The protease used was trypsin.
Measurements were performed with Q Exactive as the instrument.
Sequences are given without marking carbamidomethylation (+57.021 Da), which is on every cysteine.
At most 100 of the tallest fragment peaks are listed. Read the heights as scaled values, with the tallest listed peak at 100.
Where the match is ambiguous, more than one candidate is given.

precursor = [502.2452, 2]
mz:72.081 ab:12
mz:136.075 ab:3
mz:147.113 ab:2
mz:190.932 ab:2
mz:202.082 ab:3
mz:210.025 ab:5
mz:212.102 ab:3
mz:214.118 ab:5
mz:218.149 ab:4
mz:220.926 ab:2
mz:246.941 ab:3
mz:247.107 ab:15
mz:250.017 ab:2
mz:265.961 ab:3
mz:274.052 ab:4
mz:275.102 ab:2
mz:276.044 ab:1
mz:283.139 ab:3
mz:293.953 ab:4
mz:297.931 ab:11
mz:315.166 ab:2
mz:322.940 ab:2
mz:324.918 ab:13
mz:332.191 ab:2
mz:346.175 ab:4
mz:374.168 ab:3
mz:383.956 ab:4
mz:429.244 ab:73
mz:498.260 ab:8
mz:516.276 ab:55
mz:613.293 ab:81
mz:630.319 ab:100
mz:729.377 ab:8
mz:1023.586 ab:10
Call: (pyro)-QYVNSPNAK (99%)
Elemental formula: C44H66N12O15
Monoisotopic mass: 1002.4771 Da
Precursor mass error: -1.2 ppm
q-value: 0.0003
Measured neutral mass: 1002.476 Da
Order not shown by the fragments: Q1-Y2
Matched peaks: immonium V (72.081), immonium Y (136.075), y1 (147.113), internal-NS (202.082), internal-PN (212.102), internal-VN (214.118), y2 (218.149), a2 (247.107), b2 (275.102), internal-PNA (283.139), y3-NH3 (315.166), y3 (332.191), a3 (346.175), b3 (374.168), y4 (429.244), y5-H2O (498.260), y5 (516.276), y6-NH3 (613.293), y6 (630.319), y7 (729.377)